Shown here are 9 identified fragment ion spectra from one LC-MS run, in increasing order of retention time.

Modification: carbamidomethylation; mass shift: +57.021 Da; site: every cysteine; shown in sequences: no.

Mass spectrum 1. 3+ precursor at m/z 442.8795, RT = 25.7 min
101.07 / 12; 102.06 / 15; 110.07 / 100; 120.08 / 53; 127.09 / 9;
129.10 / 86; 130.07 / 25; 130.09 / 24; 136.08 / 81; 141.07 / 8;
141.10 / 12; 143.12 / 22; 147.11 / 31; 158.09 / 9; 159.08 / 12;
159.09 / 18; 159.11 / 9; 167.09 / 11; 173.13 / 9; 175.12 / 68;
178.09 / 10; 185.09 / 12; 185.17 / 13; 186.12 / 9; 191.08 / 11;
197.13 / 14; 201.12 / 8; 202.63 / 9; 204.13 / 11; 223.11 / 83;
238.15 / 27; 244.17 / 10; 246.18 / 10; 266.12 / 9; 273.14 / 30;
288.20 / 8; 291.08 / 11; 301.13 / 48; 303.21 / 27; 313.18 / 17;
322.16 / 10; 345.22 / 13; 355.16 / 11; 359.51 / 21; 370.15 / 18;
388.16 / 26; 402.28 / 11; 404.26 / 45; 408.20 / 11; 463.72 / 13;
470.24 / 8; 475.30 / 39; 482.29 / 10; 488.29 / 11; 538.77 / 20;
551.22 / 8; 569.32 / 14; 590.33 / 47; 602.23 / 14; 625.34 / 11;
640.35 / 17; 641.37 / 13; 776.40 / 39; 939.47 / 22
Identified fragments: 175.12 y1 +R, 303.21 y2 +K, 404.26 y3 +T, 202.63 y3++, 475.30 y4 +A, 238.15 y4++, 590.33 y5 +D, 776.40 y6 +W, 939.47 y7 +Y, 470.24 y7++, 538.77 y8++ +H, 359.51 y8+++, 388.16 b3 +SYH, 158.09 y1-NH3, 370.15 b3-H2O, 223.11 a2, 273.14 internal YH-CO, 301.13 internal YH, 110.07 Imm-H, 136.08 Imm-Y, 159.09 Imm-W
Potential peptides:
1. SYHYWDATKR 0.99
Chemical formula: C61H83N17O17

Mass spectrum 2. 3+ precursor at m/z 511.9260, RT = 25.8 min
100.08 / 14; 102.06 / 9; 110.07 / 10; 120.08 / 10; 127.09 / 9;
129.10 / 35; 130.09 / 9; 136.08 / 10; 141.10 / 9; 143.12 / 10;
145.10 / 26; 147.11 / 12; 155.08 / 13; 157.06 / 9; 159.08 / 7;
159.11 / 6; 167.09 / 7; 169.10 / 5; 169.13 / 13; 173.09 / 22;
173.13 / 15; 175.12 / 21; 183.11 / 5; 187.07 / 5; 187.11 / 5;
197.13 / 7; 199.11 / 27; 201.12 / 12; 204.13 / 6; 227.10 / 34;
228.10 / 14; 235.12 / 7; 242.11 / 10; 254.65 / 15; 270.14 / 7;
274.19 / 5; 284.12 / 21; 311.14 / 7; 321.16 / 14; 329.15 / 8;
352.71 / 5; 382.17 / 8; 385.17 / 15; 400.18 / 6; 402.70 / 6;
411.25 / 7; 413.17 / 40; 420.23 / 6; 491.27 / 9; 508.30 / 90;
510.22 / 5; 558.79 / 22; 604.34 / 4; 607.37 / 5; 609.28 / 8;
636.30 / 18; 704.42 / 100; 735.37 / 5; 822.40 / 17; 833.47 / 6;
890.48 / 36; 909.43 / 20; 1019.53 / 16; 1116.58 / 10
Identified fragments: 175.12 y1 +R, 274.19 y2 +V, 411.25 y3 +H, 508.30 y4 +P, 254.65 y4++, 607.37 y5 +V, 704.42 y6 +P, 352.71 y6++, 833.47 y7 +E, 890.48 y8 +G, 1019.53 y9 +E, 1116.58 y10 +P, 558.79 y10++, 173.09 b2 +AT, 491.27 y4-NH3, 155.08 b2-H2O, 242.11 b3-H2O, 329.15 b4-H2O, 400.18 b5-H2O, 145.10 a2, 141.10 internal AP-CO, 159.08 internal SA, 169.10 internal AP, 169.13 internal PV-CO, 187.07 internal EG, 197.13 internal PV, 199.11 internal PE-CO, 227.10 internal PE, 235.12 internal PH, 284.12 internal PEG, 385.17 internal SAPE, 413.17 internal PEGE, 510.22 internal PEGEP, 102.06 Imm-E, 110.07 Imm-H
Potential peptides:
1. ATSSAPEGEPVPHVR 0.99
Chemical formula: C65H104N20O23

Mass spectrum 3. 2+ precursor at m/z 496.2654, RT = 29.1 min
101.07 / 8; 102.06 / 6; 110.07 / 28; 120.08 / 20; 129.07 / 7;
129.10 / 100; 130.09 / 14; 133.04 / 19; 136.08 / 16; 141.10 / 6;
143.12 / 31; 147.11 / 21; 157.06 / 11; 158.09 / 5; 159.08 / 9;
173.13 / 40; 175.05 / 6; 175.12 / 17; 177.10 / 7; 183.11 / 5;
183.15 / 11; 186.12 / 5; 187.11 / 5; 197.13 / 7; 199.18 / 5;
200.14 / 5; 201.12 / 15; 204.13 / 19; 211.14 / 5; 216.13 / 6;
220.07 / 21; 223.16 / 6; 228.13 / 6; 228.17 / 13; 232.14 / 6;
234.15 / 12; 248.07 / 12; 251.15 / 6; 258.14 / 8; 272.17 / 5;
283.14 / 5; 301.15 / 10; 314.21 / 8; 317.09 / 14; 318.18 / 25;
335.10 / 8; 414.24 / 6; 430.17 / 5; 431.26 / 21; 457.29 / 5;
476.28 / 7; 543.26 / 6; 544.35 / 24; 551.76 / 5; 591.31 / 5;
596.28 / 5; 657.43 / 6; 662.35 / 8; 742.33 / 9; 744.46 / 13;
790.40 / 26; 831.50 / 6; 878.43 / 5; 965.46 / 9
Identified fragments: 147.11 y1 +K, 204.13 y2 +G, 318.18 y3 +N, 431.26 y4 +L, 216.13 y4++, 544.35 y5 +L, 657.43 y6 +I, 744.46 y7 +S, 248.07 b2 +CS, 335.10 b3 +S, 129.10 y1-H2O, 130.09 y1-NH3, 186.12 y2-H2O, 187.11 y2-NH3, 301.15 y3-NH3, 414.24 y4-NH3, 317.09 b3-H2O, 430.17 b4-H2O, 543.26 b5-H2O, 133.04 a1, 220.07 a2, 314.21 internal SIL
Potential peptides:
1. CSSILLNGK 0.99
Chemical formula: C41H74N12O14S

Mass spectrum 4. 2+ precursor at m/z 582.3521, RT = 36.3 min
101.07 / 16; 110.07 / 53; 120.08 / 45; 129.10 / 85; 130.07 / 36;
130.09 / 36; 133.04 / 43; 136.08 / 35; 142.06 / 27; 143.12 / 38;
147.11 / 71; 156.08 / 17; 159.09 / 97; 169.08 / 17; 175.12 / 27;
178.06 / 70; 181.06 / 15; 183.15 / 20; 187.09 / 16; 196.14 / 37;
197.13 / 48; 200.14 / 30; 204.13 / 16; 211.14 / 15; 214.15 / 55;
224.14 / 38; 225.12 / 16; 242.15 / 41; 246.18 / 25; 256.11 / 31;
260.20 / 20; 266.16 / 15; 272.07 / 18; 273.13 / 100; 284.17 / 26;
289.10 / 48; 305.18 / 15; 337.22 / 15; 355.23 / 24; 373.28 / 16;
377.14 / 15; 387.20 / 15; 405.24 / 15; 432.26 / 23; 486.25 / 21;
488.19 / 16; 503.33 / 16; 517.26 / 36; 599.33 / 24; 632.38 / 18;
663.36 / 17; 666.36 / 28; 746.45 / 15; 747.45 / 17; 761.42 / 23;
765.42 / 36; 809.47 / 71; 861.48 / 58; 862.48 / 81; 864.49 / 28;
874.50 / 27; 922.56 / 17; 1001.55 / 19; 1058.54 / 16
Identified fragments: 147.11 y1 +K, 284.17 y2 +H, 486.25 y4 +AM, 599.33 y5 +L, 809.47 y7 +PL, 405.24 y7++, 922.56 y8 +L, 242.15 b2 +QL, 355.23 b3 +L, 129.10 y1-H2O, 130.09 y1-NH3, 266.16 y2-H2O, 224.14 b2-H2O, 225.12 b2-NH3, 337.22 b3-H2O, 101.07 a1, 214.15 a2, 663.36 internal PLLAMH, 110.07 Imm-H
Potential peptides:
1. QLLPLLAMHK 0.99
Chemical formula: C54H94N14O12S

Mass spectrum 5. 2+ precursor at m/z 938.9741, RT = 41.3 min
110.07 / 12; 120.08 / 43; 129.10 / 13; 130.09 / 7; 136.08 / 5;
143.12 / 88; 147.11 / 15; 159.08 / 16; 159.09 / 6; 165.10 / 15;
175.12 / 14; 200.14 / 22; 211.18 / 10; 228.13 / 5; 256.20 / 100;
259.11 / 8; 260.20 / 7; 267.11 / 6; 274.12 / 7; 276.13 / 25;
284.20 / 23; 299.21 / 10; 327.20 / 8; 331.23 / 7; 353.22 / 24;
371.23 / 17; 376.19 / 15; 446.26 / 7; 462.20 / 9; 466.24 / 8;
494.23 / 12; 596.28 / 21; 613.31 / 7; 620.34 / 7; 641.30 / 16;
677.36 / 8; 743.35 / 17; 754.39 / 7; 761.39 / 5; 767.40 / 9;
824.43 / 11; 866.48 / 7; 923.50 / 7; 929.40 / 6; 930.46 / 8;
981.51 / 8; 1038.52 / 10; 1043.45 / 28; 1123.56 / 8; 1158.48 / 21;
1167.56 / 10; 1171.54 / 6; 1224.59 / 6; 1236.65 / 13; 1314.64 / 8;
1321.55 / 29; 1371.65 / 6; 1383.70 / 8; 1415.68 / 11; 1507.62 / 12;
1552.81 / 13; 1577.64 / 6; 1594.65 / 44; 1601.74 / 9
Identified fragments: 147.11 y1 +K, 260.20 y2 +I, 331.23 y3 +A, 446.26 y4 +D, 1123.56 y10, 1236.65 y11 +L, 228.13 b2 +LN, 494.23 b4 +EH, 641.30 b5 +F, 754.39 b6 +L, 1171.54 b10, 129.10 y1-H2O, 130.09 y1-NH3, 200.14 a2, 466.24 a4, 613.31 a5, 930.46 p-NH3++, 110.07 Imm-H, 120.08 Imm-F
Potential peptides:
1. LNEHFLNTSDFLDAIK 0.99
Chemical formula: C85H129N21O27

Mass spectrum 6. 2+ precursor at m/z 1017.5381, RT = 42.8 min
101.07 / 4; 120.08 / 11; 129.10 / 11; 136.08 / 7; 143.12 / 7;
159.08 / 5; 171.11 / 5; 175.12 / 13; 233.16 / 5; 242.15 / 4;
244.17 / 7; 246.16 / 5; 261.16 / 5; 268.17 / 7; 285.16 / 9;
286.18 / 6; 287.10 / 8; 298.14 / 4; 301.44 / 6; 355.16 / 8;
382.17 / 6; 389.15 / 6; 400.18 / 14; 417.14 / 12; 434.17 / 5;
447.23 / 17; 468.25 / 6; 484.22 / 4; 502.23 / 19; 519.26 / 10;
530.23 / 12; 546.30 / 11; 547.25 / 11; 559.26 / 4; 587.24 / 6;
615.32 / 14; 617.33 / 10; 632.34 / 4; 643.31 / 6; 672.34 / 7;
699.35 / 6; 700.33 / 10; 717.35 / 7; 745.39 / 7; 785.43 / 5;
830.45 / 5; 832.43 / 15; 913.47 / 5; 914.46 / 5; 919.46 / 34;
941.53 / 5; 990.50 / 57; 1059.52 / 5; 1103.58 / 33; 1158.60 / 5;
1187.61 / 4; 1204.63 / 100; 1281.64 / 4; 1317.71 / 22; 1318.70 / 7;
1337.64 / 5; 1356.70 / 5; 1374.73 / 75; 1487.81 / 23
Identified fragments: 175.12 y1 +R, 246.16 y2 +A, 447.23 y4 +SN, 546.30 y5 +V, 617.33 y6 +A, 745.39 y7 +Q, 832.43 y8 +S, 919.46 y9 +S, 990.50 y10 +A, 1103.58 y11 +L, 1204.63 y12 +T, 1317.71 y13 +I, 1374.73 y14 +G, 1487.81 y15 +L, 171.11 b2 +LG, 285.16 b3 +N, 400.18 b4 +D, 547.25 b5 +F, 717.35 b7 +LG, 830.45 b8 +I, 1187.61 y12-NH3, 382.17 b4-H2O, 530.23 b5-NH3, 643.31 b6-NH3, 699.35 b7-H2O, 700.33 b7-NH3, 913.47 b9-H2O, 914.46 b9-NH3, 143.12 a2, 519.26 a5, 159.08 internal AS, 233.16 internal FL-CO, 261.16 internal FL, 268.17 internal TLA-H2O, 286.18 internal TLA, 287.10 internal GND, 434.17 internal GNDF, 101.07 Imm-Q, 120.08 Imm-F
Potential peptides:
1. LGNDFLGITLASSQAVSNAR 0.99
Chemical formula: C87H144N26O30

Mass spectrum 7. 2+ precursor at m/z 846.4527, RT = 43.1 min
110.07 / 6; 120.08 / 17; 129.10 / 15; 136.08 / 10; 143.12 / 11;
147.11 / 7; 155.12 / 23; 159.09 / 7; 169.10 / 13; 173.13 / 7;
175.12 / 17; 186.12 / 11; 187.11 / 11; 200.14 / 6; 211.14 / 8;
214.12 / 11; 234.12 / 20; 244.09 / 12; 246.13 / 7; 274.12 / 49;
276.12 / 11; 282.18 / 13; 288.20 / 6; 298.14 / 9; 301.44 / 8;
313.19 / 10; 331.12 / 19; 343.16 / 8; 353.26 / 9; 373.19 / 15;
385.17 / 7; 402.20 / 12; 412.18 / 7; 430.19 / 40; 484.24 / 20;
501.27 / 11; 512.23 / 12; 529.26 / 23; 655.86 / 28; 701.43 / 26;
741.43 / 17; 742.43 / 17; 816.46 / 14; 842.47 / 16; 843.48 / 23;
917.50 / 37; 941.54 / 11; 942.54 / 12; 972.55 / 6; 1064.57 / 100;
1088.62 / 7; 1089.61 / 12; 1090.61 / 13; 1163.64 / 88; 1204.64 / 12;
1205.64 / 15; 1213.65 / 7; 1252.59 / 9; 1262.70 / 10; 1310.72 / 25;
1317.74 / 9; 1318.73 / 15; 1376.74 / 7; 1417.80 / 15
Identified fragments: 175.12 y1 +R, 288.20 y2 +L, 701.43 y6, 816.46 y7 +D, 917.50 y8 +T, 1064.57 y9 +F, 1163.64 y10 +V, 1262.70 y11 +V, 1376.74 y12 +N, 187.11 b2 +VS, 430.19 b4 +EN, 529.26 b5 +V, 169.10 b2-H2O, 298.14 b3-H2O, 412.18 b4-H2O, 512.23 b5-NH3, 402.20 a4, 501.27 a5, 186.12 internal NV-CO, 214.12 internal NV, 244.09 internal EN, 313.19 internal NVV, 331.12 internal SEN, 343.16 internal ENV, 120.08 Imm-F
Potential peptides:
1. VSENVVFTDVNSILR 0.99
Chemical formula: C74H122N20O25

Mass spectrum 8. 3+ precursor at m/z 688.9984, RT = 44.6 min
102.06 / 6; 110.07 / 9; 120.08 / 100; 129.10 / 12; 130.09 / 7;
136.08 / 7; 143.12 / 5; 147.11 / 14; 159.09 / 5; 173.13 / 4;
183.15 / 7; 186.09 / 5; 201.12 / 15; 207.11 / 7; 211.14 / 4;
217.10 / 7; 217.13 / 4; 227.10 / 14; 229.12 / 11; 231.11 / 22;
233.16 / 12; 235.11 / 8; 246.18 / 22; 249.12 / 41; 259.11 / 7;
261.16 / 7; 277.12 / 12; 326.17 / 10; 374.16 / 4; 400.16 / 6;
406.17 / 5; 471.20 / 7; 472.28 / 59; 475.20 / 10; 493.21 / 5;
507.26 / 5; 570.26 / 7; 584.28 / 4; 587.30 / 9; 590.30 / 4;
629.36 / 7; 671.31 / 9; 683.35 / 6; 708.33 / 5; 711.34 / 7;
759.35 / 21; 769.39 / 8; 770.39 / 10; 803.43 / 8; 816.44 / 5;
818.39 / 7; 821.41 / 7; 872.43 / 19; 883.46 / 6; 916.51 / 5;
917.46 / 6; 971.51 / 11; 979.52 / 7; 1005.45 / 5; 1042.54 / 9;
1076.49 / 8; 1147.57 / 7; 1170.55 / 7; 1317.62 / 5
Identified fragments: 147.11 y1 +K, 246.18 y2 +V, 472.28 y4 +PE, 587.30 y5 +D, 759.35 y7 +GD, 872.43 y8 +L, 971.51 y9 +V, 1042.54 y10 +A, 590.30 y11++ +H, 821.41 y15++, 277.12 b2 +EF, 129.10 y1-H2O, 130.09 y1-NH3, 769.39 y14-NH3++, 259.11 b2-H2O, 406.17 b3-H2O, 493.21 b4-H2O, 1005.45 b8-H2O, 1076.49 b9-H2O, 102.06 a1, 249.12 a2, 173.13 internal SL-CO, 201.12 internal SL, 207.11 internal FS-CO, 217.10 internal FS-H2O, 227.10 internal PE, 229.12 internal EV, 233.16 internal LF-CO, 235.11 internal FS, 261.16 internal LF, 326.17 internal PEV, 400.16 internal FDH, 471.20 internal FDHA, 110.07 Imm-H, 120.08 Imm-F
Potential peptides:
1. EFFSLFDHAVLGDDPEVK 0.99
Chemical formula: C96H137N21O30

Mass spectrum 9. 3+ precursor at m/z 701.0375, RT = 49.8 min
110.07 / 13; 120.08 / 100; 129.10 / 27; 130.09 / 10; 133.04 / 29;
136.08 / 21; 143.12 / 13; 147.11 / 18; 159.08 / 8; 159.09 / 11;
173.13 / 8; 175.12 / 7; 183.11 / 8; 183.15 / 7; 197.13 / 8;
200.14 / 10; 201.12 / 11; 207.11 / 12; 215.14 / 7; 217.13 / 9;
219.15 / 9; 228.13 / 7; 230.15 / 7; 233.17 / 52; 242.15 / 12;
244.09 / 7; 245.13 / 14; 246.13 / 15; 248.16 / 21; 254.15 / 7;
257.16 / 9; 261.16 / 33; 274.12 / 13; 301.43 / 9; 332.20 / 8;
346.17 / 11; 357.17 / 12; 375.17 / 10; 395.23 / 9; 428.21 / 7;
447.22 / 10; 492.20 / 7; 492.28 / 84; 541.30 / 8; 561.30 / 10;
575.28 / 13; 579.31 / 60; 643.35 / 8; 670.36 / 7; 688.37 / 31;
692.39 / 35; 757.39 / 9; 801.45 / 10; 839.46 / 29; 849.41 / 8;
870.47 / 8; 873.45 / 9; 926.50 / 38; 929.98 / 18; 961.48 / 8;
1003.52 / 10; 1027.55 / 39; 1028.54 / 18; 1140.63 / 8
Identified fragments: 147.11 y1 +K, 248.16 y2 +T, 395.23 y3 +F, 492.28 y4 +P, 579.31 y5 +S, 692.39 y6 +I, 839.46 y7 +F, 926.50 y8 +S, 1027.55 y9 +T, 1140.63 y10 +I, 261.16 b2 +LF, 332.20 b3 +A, 447.22 b4 +D, 575.28 b6 +AG, 688.37 b7 +L, 801.45 b8 +I, 961.48 b9 +C, 129.10 y1-H2O, 130.09 y1-NH3, 230.15 y2-H2O, 561.30 y5-H2O, 670.36 b7-H2O, 233.17 a2, 173.13 internal IS-CO, 183.11 internal IS-H2O, 197.13 internal IT-H2O, 201.12 internal IS, 215.14 internal IT, 217.13 internal PF-CO, 242.15 internal AGL, 244.09 internal DAG, 245.13 internal PF, 246.13 internal IC-CO, 274.12 internal IC, 346.17 internal PFT, 375.17 internal CIT, 120.08 Imm-F, 133.04 Imm-C(cam)
Potential peptides:
1. LFADAGLICITSFISPFTK 0.99
Chemical formula: C99H153N21O27S

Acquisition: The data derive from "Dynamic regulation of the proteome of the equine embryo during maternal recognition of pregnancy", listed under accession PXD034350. Taxon: Equus caballus. Experimental condition: material: embryo (conceptus). The proteins had been digested by trypsin. These are HCD spectra acquired on Q Exactive HF.